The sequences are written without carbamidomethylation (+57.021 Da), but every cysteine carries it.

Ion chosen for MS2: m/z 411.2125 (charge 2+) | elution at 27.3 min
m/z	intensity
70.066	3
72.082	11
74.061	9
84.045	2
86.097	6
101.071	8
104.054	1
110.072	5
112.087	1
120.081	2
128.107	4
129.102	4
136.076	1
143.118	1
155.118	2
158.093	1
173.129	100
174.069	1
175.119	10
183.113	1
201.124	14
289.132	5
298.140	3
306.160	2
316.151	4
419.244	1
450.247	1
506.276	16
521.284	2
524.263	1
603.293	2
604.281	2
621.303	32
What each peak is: 175.119 y1 +R; 306.160 y2 +M; 419.244 y3 +L; 506.276 y4 +S; 621.303 y5 +D; 201.124 b2 +TV; 316.151 b3 +D; 158.093 y1-NH3; 289.132 y2-NH3; 603.293 y5-H2O; 604.281 y5-NH3; 183.113 b2-H2O; 298.140 b3-H2O; 74.061 a1; 173.129 a2; 72.082 immonium V; 86.097 immonium L/I; 104.054 immonium M; 112.087 immonium R-NH3
Rank 1: TVDSLMR, probability 99%
Error: -1.0 ppm | Explained intensity: 86% | Cleavages seen: 5 of 6 | Taxon: Frankia alni | Order not shown by the fragments: T1-V2

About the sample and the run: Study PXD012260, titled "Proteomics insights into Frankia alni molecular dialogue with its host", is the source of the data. Organism: Frankia alni ACN14a. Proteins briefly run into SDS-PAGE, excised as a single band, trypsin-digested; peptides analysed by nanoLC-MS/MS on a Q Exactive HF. The sample: strain: ACN14a. Proteins were cut into peptides with trypsin.